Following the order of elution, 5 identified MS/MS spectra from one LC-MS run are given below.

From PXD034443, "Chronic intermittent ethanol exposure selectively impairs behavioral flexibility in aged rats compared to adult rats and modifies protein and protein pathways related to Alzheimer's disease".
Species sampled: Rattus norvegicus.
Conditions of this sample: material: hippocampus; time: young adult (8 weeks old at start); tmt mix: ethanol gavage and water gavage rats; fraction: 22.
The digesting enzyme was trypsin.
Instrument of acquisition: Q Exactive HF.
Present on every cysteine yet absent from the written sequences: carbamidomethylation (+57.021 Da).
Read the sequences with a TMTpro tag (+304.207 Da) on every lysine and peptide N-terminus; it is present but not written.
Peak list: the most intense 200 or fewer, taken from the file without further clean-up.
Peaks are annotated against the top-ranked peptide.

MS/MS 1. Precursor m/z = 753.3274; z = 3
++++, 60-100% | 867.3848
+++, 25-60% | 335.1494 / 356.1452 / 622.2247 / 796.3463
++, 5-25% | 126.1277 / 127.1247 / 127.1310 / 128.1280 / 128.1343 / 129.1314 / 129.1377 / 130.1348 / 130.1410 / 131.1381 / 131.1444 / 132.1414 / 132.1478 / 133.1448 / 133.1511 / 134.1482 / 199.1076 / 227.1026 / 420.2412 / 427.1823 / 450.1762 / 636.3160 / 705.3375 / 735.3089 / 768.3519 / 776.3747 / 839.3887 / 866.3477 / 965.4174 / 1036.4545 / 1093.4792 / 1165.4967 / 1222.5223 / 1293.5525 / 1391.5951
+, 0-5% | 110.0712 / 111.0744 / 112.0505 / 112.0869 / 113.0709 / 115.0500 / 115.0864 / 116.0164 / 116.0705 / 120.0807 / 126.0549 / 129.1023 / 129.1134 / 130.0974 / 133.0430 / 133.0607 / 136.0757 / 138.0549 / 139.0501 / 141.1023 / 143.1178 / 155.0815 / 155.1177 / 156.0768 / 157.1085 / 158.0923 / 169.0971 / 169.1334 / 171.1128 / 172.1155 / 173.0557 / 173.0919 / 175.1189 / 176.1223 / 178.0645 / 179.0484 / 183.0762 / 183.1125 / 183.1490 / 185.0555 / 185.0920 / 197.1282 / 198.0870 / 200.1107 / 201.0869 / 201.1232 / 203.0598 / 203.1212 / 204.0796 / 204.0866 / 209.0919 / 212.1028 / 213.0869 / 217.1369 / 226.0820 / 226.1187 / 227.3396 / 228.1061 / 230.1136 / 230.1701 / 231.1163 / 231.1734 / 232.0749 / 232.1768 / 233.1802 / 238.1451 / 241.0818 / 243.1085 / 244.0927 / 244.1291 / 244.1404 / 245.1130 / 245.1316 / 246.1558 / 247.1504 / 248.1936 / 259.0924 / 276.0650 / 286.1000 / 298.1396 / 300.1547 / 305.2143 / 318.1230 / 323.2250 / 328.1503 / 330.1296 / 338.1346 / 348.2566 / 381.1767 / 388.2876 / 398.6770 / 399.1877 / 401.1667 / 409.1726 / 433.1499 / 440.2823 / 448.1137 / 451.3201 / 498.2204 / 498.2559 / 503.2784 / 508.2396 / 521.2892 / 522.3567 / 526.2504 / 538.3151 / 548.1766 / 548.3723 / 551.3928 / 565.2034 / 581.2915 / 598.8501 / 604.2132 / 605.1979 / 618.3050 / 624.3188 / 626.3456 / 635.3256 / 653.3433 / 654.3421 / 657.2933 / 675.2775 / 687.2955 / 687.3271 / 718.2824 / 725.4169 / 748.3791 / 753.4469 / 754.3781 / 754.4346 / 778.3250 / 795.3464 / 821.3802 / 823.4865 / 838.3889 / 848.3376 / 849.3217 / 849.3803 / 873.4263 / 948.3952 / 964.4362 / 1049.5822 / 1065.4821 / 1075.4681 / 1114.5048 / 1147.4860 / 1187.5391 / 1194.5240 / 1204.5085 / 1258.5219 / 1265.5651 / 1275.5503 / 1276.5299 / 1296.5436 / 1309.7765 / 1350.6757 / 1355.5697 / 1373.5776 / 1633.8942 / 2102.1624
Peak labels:
| m/z | ion |
|---|---|
| 112.09 | R-NH3 immonium |
| 126.13 | reporter ion |
| 127.12 | reporter ion |
| 127.13 | reporter ion |
| 128.13 | reporter ion |
| 128.13 | reporter ion |
| 129.11 | R immonium |
| 129.13 | reporter ion |
| 129.14 | reporter ion |
| 130.13 | reporter ion |
| 130.14 | reporter ion |
| 131.14 | reporter ion |
| 131.14 | reporter ion |
| 132.14 | reporter ion |
| 132.15 | reporter ion |
| 133.04 | C(cam) immonium |
| 133.14 | reporter ion |
| 133.15 | reporter ion |
| 134.15 | reporter ion |
| 141.10 | int(AP-CO) |
| 143.12 | int(AV-CO) |
| 157.11 | y1-H2O+ |
| 158.09 | y1-NH3+ |
| 169.10 | int(AP) |
| 171.11 | int(AV) |
| 173.06 | int(GD) |
| 173.09 | int(EA-CO) |
| 175.12 | y1+ |
| 176.12 | y1+ M+1 |
| 183.08 | int(EA-H2O) |
| 199.11 | int(PE-CO) |
| 200.11 | int(PE-CO) M+1 |
| 201.09 | int(EA) |
| 203.12 | int(VM-CO) |
| 204.08 | int(CA-CO) |
| 209.09 | int(PE-H2O) |
| 217.14 | int(MI-CO) |
| 227.10 | int(PE) |
| 228.11 | int(PE) M+1 |
| 231.12 | int(VM) |
| 232.07 | int(CA) |
| 241.08 | int(EE-H2O) |
| 245.13 | int(MI) |
| 259.09 | int(EE) |
| 276.07 | int(DC) |
| 298.14 | int(APE) |
| 300.15 | int(EAV) |
| 305.21 | intact tag |
| 318.12 | y2-NH3+ |
| 330.13 | int(EEA) |
| 335.15 | y2+ |
| 338.13 | int(PEE-H2O) |
| 356.15 | int(PEE) |
| 401.17 | int(IGDD) |
| 420.24 | b1+ |
| 427.18 | int(APEE) |
| 433.15 | y3-NH3+ |
| 448.11 | int(GDDC) |
| 450.18 | y3+ |
| 503.28 | b2-H2O+ |
| 521.29 | b2+ |
| 526.25 | int(PEEAV) |
| 548.18 | y4-NH3+ |
| 565.20 | y4+ |
| 604.21 | y5-H2O+ |
| 605.20 | y5-NH3+ |
| 618.31 | b3-H2O+ |
| 622.22 | y5+ |
| 636.32 | b3+ |
| 657.29 | int(PEEAVM) |
| 687.30 | y12-H2O++ |
| 718.28 | y6-NH3+ |
| 735.31 | y6+ |
| 768.35 | a4+ |
| 796.35 | b4+ |
| 839.39 | a5+ |
| 848.34 | y7-H2O+ |
| 849.32 | y7-NH3+ |
| 849.38 | b5-H2O+ |
| 866.35 | y7+ |
| 867.38 | b5+ |
| 948.40 | y8-NH3+ |
| 964.44 | b6+ |
| 965.42 | y8+ |
| 1036.45 | y9+ |
| 1065.48 | a7+ |
| 1075.47 | b7-H2O+ |
| 1093.48 | b7+ |
| 1147.49 | y10-H2O+ |
| 1165.50 | y10+ |
| 1194.52 | a8+ |
| 1204.51 | b8-H2O+ |
| 1222.52 | b8+ |
| 1265.57 | a9+ |
| 1275.55 | b9-H2O+ |
| 1276.53 | y11-H2O+ |
| 1293.55 | b9+ |
| 1373.58 | y12-H2O+ |
| 1391.60 | y12+ |
Peptide candidates:
1. DTDCAPEEAVMIGDDCR [99%]
Error: -0.8 ppm

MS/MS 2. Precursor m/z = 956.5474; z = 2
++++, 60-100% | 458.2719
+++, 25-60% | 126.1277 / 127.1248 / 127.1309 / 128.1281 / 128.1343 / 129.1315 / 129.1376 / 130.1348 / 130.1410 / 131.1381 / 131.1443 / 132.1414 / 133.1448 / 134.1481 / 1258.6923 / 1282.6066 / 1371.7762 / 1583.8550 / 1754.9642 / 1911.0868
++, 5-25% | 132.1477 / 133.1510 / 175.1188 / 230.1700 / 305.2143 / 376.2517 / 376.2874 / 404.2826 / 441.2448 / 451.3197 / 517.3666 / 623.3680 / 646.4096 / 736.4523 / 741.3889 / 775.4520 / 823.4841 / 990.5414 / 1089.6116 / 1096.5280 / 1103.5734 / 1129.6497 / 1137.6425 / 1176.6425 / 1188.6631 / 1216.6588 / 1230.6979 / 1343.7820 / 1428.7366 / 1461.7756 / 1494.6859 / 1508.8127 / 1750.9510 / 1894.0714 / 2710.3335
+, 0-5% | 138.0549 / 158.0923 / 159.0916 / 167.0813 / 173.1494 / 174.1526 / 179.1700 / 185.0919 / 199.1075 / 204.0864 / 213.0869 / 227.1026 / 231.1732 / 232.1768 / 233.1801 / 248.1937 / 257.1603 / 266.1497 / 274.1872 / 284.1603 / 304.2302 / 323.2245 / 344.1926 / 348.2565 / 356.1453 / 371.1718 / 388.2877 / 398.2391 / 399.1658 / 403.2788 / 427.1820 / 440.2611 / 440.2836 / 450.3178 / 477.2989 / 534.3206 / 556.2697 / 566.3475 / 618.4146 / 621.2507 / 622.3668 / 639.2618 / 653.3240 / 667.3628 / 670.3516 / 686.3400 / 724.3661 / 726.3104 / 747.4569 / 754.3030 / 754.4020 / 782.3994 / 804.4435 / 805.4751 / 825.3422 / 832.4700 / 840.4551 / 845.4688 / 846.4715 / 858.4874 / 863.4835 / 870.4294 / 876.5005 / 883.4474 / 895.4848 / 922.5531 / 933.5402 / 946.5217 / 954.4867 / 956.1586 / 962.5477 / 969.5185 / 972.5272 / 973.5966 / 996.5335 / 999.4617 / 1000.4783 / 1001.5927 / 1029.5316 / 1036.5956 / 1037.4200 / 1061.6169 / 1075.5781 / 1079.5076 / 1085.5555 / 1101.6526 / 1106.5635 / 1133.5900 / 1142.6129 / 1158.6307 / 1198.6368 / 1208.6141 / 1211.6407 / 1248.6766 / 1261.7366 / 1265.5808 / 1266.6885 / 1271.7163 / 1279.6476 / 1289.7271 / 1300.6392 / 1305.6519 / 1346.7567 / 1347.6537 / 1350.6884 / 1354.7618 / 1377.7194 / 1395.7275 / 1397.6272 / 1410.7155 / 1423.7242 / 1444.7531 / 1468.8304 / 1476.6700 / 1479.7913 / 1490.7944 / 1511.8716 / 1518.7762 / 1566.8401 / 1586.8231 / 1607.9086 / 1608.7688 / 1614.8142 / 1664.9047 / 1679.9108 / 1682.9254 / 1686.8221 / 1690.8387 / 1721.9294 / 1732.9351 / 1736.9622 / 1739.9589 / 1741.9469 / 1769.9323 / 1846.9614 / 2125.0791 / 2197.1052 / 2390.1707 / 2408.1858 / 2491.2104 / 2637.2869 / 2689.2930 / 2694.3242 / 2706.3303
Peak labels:
| m/z | ion |
|---|---|
| 126.13 | reporter ion |
| 127.12 | reporter ion |
| 127.13 | reporter ion |
| 128.13 | reporter ion |
| 128.13 | reporter ion |
| 129.13 | reporter ion |
| 129.14 | reporter ion |
| 130.13 | reporter ion |
| 130.14 | reporter ion |
| 131.14 | reporter ion |
| 131.14 | reporter ion |
| 132.14 | reporter ion |
| 132.15 | reporter ion |
| 133.14 | reporter ion |
| 133.15 | reporter ion |
| 134.15 | reporter ion |
| 305.21 | intact tag |
| 376.29 | a1+ |
| 404.28 | b1+ |
| 451.32 | y1+ |
| 517.37 | b2+ |
| 566.35 | y2+ |
| 618.41 | a3+ |
| 623.37 | y3+ |
| 646.41 | b3+ |
| 736.45 | y4+ |
| 747.46 | a4+ |
| 775.45 | b4+ |
| 805.48 | y5-H2O+ |
| 823.48 | y5+ |
| 858.49 | b5-H2O+ |
| 876.50 | b5+ |
| 922.55 | y6+ |
| 962.55 | a6+ |
| 972.53 | b6-H2O+ |
| 990.54 | b6+ |
| 1036.60 | y7+ |
| 1061.62 | a7+ |
| 1089.61 | b7+ |
| 1137.64 | y8+ |
| 1158.63 | b8-H2O+ |
| 1176.64 | b8+ |
| 1248.68 | y9-H2O+ |
| 1261.74 | a9+ |
| 1266.69 | y9+ |
| 1271.72 | b9-H2O+ |
| 1289.73 | b9+ |
| 1346.76 | b10+ |
| 1377.72 | y10-H2O+ |
| 1395.73 | y10+ |
| 1444.75 | b11-NH3+ |
| 1461.78 | b11+ |
| 1490.79 | y11-H2O+ |
| 1508.81 | y11+ |
Peptide candidates:
1. VLEETNVSLGDK [99%]
Error: -0.4 ppm

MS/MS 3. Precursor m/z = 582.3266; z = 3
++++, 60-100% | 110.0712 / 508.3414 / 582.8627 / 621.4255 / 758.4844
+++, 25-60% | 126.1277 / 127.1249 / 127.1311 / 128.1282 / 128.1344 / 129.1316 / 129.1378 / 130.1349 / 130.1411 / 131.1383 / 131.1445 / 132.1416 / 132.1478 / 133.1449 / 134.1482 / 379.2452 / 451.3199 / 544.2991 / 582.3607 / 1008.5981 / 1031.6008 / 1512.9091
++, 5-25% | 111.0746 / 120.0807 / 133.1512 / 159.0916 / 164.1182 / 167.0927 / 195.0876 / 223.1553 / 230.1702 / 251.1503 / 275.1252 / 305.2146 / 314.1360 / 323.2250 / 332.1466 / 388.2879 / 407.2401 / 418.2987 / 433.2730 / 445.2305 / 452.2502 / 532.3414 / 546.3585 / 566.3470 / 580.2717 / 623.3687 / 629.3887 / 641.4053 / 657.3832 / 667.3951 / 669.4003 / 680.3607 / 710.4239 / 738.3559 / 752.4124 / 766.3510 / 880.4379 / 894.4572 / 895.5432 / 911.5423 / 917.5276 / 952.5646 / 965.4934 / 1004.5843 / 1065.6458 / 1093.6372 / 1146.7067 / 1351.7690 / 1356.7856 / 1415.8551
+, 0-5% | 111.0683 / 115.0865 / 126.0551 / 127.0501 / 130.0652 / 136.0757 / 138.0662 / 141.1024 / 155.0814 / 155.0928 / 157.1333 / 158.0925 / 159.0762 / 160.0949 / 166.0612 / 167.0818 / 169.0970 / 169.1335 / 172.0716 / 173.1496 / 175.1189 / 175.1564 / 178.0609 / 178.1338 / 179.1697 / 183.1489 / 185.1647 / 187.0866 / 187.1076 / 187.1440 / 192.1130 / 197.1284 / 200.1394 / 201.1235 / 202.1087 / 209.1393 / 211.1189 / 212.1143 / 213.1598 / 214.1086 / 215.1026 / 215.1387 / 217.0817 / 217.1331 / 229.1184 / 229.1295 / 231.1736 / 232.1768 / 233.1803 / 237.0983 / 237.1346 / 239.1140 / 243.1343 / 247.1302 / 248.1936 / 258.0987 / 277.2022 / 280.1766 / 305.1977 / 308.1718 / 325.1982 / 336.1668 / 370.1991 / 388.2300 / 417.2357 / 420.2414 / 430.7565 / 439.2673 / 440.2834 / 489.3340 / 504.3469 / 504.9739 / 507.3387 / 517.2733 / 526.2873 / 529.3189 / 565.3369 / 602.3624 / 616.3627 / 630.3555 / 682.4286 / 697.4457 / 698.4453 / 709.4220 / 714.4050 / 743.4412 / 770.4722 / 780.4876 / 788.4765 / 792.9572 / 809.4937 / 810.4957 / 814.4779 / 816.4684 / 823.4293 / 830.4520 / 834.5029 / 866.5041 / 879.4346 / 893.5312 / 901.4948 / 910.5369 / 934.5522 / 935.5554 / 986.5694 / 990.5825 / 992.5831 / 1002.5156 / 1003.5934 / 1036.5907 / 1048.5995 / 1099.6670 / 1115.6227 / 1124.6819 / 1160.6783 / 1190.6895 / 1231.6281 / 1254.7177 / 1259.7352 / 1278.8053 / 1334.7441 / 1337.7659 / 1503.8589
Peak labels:
| m/z | ion |
|---|---|
| 126.13 | reporter ion |
| 127.12 | reporter ion |
| 127.13 | reporter ion |
| 128.13 | reporter ion |
| 128.13 | reporter ion |
| 129.13 | reporter ion |
| 129.14 | reporter ion |
| 130.13 | reporter ion |
| 130.14 | reporter ion |
| 131.14 | reporter ion |
| 131.14 | reporter ion |
| 132.14 | reporter ion |
| 132.15 | reporter ion |
| 133.14 | reporter ion |
| 133.15 | reporter ion |
| 134.15 | reporter ion |
| 305.21 | intact tag |
| 325.20 | y3-H2O++ |
| 451.32 | y1+ |
| 452.25 | b1+ |
| 565.34 | b2+ |
| 566.35 | y2+ |
| 616.36 | b3-CH4SO+ |
| 667.40 | y3+ |
| 680.36 | b3+ |
| 894.46 | b5+ |
| 901.49 | b6-CH4SO+ |
| 965.49 | b6+ |
| 1115.62 | b8-CH4SO+ |
Peptide candidates:
1. M[+15.9949]IDVDALTDK [90%]
Error: +0.3 ppm

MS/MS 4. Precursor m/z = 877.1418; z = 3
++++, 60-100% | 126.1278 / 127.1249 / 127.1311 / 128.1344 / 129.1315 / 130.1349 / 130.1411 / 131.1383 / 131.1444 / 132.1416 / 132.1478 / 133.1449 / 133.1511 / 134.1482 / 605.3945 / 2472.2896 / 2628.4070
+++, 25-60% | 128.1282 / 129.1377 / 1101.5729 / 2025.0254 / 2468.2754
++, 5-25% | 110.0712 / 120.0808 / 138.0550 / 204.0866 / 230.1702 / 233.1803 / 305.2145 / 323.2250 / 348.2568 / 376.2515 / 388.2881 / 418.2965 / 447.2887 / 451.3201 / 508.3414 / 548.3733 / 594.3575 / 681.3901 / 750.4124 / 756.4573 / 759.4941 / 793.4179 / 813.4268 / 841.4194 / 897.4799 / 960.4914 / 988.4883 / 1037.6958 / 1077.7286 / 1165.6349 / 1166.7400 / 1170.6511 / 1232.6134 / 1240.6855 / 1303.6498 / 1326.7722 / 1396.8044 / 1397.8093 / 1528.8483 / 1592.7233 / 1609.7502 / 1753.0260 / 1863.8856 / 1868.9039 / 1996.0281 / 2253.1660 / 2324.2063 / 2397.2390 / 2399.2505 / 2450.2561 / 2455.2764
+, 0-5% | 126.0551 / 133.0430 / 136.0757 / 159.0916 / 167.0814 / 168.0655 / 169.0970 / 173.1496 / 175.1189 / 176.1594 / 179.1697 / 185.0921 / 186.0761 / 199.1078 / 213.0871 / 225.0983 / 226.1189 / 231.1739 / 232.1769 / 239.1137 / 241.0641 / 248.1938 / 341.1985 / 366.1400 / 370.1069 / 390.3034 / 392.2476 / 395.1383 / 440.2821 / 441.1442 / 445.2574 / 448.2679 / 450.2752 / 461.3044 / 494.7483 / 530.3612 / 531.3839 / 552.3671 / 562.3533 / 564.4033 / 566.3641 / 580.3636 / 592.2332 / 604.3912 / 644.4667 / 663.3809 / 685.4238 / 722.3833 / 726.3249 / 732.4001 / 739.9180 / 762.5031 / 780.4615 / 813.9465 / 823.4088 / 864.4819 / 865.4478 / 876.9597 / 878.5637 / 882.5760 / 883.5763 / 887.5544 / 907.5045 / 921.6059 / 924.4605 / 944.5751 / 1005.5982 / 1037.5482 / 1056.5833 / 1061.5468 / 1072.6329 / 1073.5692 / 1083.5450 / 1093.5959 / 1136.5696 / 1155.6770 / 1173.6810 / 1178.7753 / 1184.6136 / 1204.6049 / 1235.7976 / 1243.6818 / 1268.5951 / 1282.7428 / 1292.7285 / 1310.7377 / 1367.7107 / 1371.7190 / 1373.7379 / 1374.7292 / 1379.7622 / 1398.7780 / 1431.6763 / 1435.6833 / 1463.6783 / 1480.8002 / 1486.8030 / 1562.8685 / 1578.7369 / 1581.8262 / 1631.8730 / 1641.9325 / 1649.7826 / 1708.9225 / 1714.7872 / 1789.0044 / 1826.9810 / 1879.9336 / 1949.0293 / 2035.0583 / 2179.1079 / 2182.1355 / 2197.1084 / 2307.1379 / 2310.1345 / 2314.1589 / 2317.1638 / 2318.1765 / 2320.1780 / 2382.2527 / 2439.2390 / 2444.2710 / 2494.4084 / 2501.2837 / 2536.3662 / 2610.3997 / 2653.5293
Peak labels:
| m/z | ion |
|---|---|
| 120.08 | F immonium |
| 126.13 | reporter ion |
| 127.12 | reporter ion |
| 127.13 | reporter ion |
| 128.13 | reporter ion |
| 128.13 | reporter ion |
| 129.13 | reporter ion |
| 129.14 | reporter ion |
| 130.13 | reporter ion |
| 130.14 | reporter ion |
| 131.14 | reporter ion |
| 131.14 | reporter ion |
| 132.14 | reporter ion |
| 132.15 | reporter ion |
| 133.04 | C(cam) immonium |
| 133.14 | reporter ion |
| 133.15 | reporter ion |
| 134.15 | reporter ion |
| 305.21 | intact tag |
| 348.26 | a1+ |
| 376.25 | b1+ |
| 395.14 | int(FSC) |
| 447.29 | b2+ |
| 451.32 | y1+ |
| 508.34 | y2+ |
| 566.36 | a3+ |
| 594.36 | b3+ |
| 605.39 | y3+ |
| 663.38 | b4-H2O+ |
| 681.39 | b4+ |
| 722.38 | int(CEK) |
| 793.42 | int(ACEK) |
| 813.43 | a5+ |
| 823.41 | b5-H2O+ |
| 841.42 | b5+ |
| 960.49 | a6+ |
| 988.49 | b6+ |
| 1037.70 | y4+ |
| 1061.55 | b13++ |
| 1101.57 | b7+ |
| 1166.74 | y5+ |
| 1232.61 | b8+ |
| 1303.65 | b9+ |
| 1326.77 | y6+ |
| 1397.81 | y7+ |
| 1435.68 | a10+ |
| 1463.68 | b10+ |
| 1528.85 | y8+ |
| 1592.72 | b11+ |
| 1641.93 | y9+ |
| 1789.00 | y10+ |
| 1949.03 | y11+ |
| 2025.03 | b12+ |
| 2179.11 | b14+ |
Peptide candidates:
1. AAFSCFLMACEKPGK [99%]
Error: -0.5 ppm

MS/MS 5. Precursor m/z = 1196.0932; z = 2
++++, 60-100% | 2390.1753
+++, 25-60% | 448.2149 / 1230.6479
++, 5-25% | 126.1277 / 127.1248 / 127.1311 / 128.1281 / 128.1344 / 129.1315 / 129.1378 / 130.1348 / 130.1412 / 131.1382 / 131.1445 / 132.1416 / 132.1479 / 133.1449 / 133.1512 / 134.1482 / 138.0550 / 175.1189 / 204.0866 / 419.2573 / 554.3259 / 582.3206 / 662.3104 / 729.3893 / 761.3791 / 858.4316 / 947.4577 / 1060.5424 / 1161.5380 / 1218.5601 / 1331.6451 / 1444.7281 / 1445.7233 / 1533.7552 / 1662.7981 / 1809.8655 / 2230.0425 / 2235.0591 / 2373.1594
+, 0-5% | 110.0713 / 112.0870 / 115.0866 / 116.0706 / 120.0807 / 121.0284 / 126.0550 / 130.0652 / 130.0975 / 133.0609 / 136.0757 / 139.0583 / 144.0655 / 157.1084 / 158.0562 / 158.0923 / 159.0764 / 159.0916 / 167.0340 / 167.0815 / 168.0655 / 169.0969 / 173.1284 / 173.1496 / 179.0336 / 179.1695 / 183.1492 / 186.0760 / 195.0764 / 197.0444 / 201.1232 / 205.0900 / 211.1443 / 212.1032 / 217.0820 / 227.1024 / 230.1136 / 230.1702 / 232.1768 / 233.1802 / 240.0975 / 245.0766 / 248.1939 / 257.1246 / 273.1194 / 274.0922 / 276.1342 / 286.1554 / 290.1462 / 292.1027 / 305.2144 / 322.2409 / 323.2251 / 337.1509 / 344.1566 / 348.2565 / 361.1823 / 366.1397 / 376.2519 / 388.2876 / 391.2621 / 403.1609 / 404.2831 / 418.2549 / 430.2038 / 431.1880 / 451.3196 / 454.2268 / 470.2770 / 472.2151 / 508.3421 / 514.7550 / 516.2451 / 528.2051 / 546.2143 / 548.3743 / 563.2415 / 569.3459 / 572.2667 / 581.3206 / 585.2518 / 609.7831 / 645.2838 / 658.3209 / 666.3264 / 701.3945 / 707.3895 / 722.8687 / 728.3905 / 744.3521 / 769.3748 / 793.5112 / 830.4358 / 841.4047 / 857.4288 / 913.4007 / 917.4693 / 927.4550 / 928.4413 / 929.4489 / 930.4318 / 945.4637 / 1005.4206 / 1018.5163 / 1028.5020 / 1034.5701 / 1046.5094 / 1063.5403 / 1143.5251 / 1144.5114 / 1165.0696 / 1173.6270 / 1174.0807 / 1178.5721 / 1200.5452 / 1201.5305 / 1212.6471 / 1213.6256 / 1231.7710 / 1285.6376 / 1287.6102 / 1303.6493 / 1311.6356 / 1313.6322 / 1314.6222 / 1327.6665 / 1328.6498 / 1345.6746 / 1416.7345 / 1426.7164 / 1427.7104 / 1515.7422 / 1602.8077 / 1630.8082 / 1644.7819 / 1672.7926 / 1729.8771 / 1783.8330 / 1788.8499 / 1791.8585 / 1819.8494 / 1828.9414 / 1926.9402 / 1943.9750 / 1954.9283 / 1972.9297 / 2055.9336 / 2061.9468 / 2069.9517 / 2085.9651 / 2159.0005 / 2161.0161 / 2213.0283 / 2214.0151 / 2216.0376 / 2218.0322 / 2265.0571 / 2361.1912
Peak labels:
| m/z | ion |
|---|---|
| 112.09 | R-NH3 immonium |
| 120.08 | F immonium |
| 126.13 | reporter ion |
| 127.12 | reporter ion |
| 127.13 | reporter ion |
| 128.13 | reporter ion |
| 128.13 | reporter ion |
| 129.13 | reporter ion |
| 129.14 | reporter ion |
| 130.13 | reporter ion |
| 130.14 | reporter ion |
| 131.14 | reporter ion |
| 131.14 | reporter ion |
| 132.14 | reporter ion |
| 132.15 | reporter ion |
| 133.14 | reporter ion |
| 133.15 | reporter ion |
| 134.15 | reporter ion |
| 136.08 | Y immonium |
| 157.11 | y1-H2O+ |
| 158.09 | y1-NH3+ |
| 159.08 | int(SA) |
| 159.09 | W immonium |
| 175.12 | y1+ |
| 217.08 | int(ES) |
| 273.12 | y2-NH3+ |
| 286.16 | int(WV) |
| 290.15 | y2+ |
| 305.21 | intact tag |
| 344.16 | y3-NH3+ |
| 361.18 | y3+ |
| 391.26 | a1+ |
| 419.26 | b1+ |
| 430.20 | y4-H2O+ |
| 431.19 | y4-NH3+ |
| 448.21 | y4+ |
| 470.28 | int(GLIW) |
| 546.21 | y5-NH3+ |
| 554.33 | a2+ |
| 563.24 | y5+ |
| 582.32 | b2+ |
| 645.28 | y6-NH3+ |
| 662.31 | y6+ |
| 701.39 | a3+ |
| 729.39 | b3+ |
| 744.35 | y7-NH3+ |
| 761.38 | y7+ |
| 830.44 | a4+ |
| 841.40 | b4-NH3+ |
| 858.43 | b4+ |
| 917.47 | a5+ |
| 927.46 | b5-H2O+ |
| 928.44 | b5-NH3+ |
| 929.45 | y8-H2O+ |
| 930.43 | y8-NH3+ |
| 945.46 | b5+ |
| 947.46 | y8+ |
| 1018.52 | a6+ |
| 1028.50 | b6-H2O+ |
| 1046.51 | b6+ |
| 1060.54 | y9+ |
| 1143.53 | b7-H2O+ |
| 1144.51 | b7-NH3+ |
| 1161.54 | b7+ |
| 1173.63 | y10+ |
| 1200.55 | b8-H2O+ |
| 1201.53 | b8-NH3+ |
| 1212.65 | y11-H2O+ |
| 1213.63 | y11-NH3+ |
| 1218.56 | b8+ |
| 1230.65 | y11+ |
| 1303.65 | a9+ |
| 1313.63 | b9-H2O+ |
| 1314.62 | b9-NH3+ |
| 1327.67 | y12-H2O+ |
| 1328.65 | y12-NH3+ |
| 1331.65 | b9+ |
| 1345.67 | y12+ |
| 1416.73 | a10+ |
| 1426.72 | b10-H2O+ |
| 1427.71 | b10-NH3+ |
| 1444.73 | b10+ |
| 1445.72 | b10+ M+1 |
| 1515.74 | y14-H2O+ |
| 1533.76 | y14+ |
| 1602.81 | a11+ |
| 1630.81 | b11+ |
| 1644.78 | y15-H2O+ |
| 1662.80 | y15+ |
| 1729.88 | b12+ |
| 1791.86 | y16-H2O+ |
| 1809.87 | y16+ |
| 1828.94 | b13+ |
| 1926.94 | b14-NH3+ |
| 1943.98 | b14+ |
| 1954.93 | y17-H2O+ |
| 1972.93 | y17+ |
Peptide candidates:
1. NYFESTDGLIWVVDSADR [99%]
Error: +0.1 ppm